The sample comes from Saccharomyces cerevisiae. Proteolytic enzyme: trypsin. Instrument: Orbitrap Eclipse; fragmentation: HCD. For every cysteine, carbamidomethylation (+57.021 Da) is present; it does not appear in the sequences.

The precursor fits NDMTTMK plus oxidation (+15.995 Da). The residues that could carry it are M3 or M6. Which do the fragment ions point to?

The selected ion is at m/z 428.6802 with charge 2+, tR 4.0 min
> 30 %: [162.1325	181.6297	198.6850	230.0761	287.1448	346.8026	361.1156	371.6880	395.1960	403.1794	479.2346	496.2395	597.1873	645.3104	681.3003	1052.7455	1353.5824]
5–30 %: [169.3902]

The assignment to M6 agrees with b3 at 361.1156, y3 at 395.1960 and y4 at 496.2395, while the assignment to M3 does not. Assigned site M6: NDMTTM(+15.99)K.

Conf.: fairly high, 95%
Labelled peaks:
230.0761 b2
361.1156 b3
395.1960 y3
496.2395 y4